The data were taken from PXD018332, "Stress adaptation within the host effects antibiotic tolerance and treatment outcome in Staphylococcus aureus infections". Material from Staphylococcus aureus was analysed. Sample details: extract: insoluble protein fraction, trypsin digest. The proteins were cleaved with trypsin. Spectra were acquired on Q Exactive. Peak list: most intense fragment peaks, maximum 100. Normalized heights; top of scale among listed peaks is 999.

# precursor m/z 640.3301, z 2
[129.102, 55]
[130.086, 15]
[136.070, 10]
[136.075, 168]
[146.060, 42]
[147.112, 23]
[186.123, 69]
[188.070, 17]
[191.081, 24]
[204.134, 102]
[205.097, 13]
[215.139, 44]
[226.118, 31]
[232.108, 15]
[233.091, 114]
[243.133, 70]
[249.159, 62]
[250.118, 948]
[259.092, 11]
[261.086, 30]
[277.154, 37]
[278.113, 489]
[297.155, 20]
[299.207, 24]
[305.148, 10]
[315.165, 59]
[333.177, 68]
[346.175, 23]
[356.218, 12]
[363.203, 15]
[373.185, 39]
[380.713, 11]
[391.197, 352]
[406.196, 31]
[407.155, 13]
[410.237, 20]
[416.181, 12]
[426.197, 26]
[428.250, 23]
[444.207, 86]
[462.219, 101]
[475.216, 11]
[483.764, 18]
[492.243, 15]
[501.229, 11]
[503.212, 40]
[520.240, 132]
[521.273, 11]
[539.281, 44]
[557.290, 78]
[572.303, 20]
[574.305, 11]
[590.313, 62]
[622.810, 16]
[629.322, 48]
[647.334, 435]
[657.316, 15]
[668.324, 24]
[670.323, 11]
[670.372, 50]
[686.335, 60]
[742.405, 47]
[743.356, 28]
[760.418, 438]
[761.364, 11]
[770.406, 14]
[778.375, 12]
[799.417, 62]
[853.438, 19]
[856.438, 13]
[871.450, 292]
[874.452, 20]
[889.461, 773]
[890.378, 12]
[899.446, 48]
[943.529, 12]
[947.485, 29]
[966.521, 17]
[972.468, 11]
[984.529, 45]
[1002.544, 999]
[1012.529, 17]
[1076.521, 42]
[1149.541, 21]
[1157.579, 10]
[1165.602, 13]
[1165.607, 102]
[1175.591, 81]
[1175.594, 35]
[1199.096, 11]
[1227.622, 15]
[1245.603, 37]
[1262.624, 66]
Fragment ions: y_1 at 147.11, y_2 at 204.13, y_3 at 333.18, y_4 at 462.22, y_5 at 590.31, y_6 at 647.33, y_7 at 760.42, y_7^2 at 380.71, y_8 at 889.46, y_9 at 1002.54, y_10 at 1165.61, b_2 at 278.11, b_3 at 391.20, b_4 at 520.24, b_8 at 947.49, b_9 at 1076.52, y_1-H2O at 129.10, y_1-NH3 at 130.09, y_2-H2O at 186.12, y_3-H2O at 315.17, y_4-H2O at 444.21, y_5-H2O at 572.30, y_6-H2O at 629.32, y_7-H2O at 742.41, y_8-H2O at 871.45, y_9-H2O at 984.53, y_10-H2O^2 at 574.31, b_2-NH3 at 261.09, b_3-H2O at 373.19, b_4-NH3 at 503.21, a_2 at 250.12, a_3 at 363.20, a_4 at 492.24, int. IE-CO at 215.14, int. IE at 243.13, int. YI-CO at 249.16, int. EE at 259.09, int. YI at 277.15, int. IGK at 299.21, int. IEI at 356.22, int. YIE at 406.20, int. EIGK at 428.25, immonium Y at 136.08
Assignment: NYIEIGKEEGK (confidence 0.99)
Modified residues: none
Chemical formula: C56H90N14O20
Calculated monoisotopic mass: 1278.6456 Da
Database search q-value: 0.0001
Source protein: 1-pyrroline-5-carboxylate dehydrogenase (rocA, P63939)
Neutral mass: 1278.646 Da
Stretches of unproven order: none